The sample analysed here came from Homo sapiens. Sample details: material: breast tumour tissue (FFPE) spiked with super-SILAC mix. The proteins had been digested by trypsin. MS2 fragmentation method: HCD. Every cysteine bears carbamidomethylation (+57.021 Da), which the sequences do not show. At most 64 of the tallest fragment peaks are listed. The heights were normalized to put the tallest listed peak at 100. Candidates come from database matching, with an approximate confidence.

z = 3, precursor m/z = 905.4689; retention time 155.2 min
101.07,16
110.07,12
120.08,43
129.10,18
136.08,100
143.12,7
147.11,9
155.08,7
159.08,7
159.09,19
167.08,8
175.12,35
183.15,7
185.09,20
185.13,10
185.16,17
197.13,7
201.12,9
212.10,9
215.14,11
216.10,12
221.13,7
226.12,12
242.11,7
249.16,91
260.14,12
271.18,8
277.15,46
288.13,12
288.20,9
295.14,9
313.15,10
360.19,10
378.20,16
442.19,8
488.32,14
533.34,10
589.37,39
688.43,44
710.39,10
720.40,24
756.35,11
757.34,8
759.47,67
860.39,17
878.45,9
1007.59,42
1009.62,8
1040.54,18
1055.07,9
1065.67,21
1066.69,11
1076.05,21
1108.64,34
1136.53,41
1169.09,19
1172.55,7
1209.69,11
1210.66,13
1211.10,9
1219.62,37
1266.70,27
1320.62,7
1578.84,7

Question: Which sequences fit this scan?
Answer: YLTWASRQ[Deamidated]EPSQGTTTFAVTSILR
Chance of being right: 0.99
Next best: none close

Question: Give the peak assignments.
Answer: 175.12 is y1, 288.20 is y2, 488.32 is y4, 589.37 is y5, 688.43 is y6, 759.47 is y7, 1007.59 is y9, 1108.64 is y10, 1209.69 is y11, 1266.70 is y12, 1578.84 is y15, 1040.54 is y19++, 1076.05 is y20++, 1169.09 is y21++, 1219.62 is y22++, 277.15 is b2, 378.20 is b3, 878.45 is b7, 1136.53 is b9, 1320.62 is b11, 271.18 is y2-NH3, 1211.10 is y22-NH3++, 360.19 is b3-H2O, 249.16 is a2, 159.08 is int(AS), 167.08 is int(PS-H2O), 185.09 is int(PS), 197.13 is int(LT-H2O), 201.12 is int(VT), 215.14 is int(LT), 216.10 is int(SQ), 260.14 is int(TW-CO), 288.13 is int(TW), 295.14 is int(PSQ-H2O), 313.15 is int(PSQ), 442.19 is int(EPSQ), 101.07 is immonium Q, 120.08 is immonium F, 136.08 is immonium Y, 159.09 is immonium W